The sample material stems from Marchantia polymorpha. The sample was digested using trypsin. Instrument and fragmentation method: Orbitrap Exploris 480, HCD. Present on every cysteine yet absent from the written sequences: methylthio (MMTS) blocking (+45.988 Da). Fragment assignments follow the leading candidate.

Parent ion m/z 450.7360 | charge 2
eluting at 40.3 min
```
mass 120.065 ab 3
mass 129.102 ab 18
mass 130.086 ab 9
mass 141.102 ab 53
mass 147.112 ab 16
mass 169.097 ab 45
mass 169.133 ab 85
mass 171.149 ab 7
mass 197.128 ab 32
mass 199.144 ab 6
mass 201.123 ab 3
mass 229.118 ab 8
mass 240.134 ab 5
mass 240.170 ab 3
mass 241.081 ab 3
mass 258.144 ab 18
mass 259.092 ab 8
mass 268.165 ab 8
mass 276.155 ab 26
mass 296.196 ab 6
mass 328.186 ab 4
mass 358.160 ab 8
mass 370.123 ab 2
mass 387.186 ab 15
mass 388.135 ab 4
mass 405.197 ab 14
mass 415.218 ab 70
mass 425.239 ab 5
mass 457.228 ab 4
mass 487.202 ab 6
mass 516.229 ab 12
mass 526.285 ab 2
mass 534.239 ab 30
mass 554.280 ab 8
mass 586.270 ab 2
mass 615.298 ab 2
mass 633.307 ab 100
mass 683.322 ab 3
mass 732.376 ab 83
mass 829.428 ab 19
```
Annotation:
129.10  y1-H2O
130.09  y1-NH3
141.10  a2
147.11  y1
169.10  b2
169.13  int. PV-CO
171.15  int. VV-CO
197.13  int. PV
199.14  int. VV
201.12  int. VE-CO
229.12  int. VE
240.17  a3
241.08  int. EE-H2O
258.14  y2-H2O
259.09  int. EE
268.17  b3
276.16  y2
296.20  int. PVV
328.19  int. VVE
358.16  int. VEE
370.12  int. EEE-H2O
387.19  y3-H2O
388.14  int. EEE
405.20  y3
415.22  y7++
425.24  int. PVVE
457.23  int. VVEE
487.20  int. VEEE
516.23  y4-H2O
534.24  y4
554.28  int. PVVEE
615.30  y5-H2O
633.31  y5
683.32  int. PVVEEE
732.38  y6
829.43  y7
Sequences that fit: {"APVVEEEK": "confident, 99%"}
Modified residues: none
Calculated monoisotopic mass: 899.4600 Da
Matched intensity: 98%
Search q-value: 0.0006
Protein's organism: Marchantia polymorpha
Measured neutral mass: 899.457 Da
Peptide ends: one end was not made by the enzyme